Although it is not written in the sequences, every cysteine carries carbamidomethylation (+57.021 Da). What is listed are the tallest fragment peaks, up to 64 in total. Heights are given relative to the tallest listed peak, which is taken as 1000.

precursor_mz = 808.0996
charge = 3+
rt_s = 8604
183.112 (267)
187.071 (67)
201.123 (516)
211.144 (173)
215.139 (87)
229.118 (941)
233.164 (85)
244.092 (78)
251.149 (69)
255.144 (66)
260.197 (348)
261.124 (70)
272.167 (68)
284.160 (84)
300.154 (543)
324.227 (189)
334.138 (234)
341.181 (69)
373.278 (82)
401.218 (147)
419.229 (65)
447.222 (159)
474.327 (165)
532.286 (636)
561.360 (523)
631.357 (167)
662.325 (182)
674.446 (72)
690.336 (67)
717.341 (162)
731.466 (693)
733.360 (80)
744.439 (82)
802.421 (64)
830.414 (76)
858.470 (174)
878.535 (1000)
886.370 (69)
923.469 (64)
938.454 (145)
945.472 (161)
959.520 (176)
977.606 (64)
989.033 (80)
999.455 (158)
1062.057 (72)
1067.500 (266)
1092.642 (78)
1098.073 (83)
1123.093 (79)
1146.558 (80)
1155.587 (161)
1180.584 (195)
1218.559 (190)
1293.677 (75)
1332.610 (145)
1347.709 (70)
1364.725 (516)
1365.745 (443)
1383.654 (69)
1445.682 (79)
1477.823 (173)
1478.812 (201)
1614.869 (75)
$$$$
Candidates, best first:
1. IDAFLM[Oxidation]THLGTDNVFGISTLLK (prob. 0.90)
Theoretical neutral mass: 2421.2614 Da | Precursor mass error: +6.4 ppm | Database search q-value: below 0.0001 | Source protein: Microtubule-associated protein futsch,Electromotor neuron-associated protein 2 (MEDL_48354, A0A8S3TQ29)
Fragment annotation:
- 260.197: y2
- 373.278: y3
- 474.327: y4
- 561.360: y5
- 674.446: y6
- 731.466: y7
- 878.535: y8
- 977.606: y9
- 1364.725: y13
- 1477.823: y14
- 1614.869: y15
- 858.470: y16^2
- 1062.057: y19^2
- 229.118: b2
- 300.154: b3
- 447.222: b4
- 1445.682: b13
- 1347.709: y13-17
- 923.469: y17-17^2
- 201.123: a2
- 419.229: a4
- 802.421: p-17^3
- 187.071: internal DA
- 215.139: internal TL
- 251.149: internal HL
- 261.124: internal LM[Oxidation]
- 334.138: internal DAF

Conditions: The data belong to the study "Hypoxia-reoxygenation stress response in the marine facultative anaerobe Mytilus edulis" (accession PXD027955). The sample was taken from Mytilus edulis. Conditions of this sample: material: digestive gland mitochondria; extract: phosphoprotein enrichment; treatment: hypoxia-reoxygenation (10 min anoxia, 15 min reoxygenation). Proteolysis: trypsin. MS/MS acquired on Q Exactive.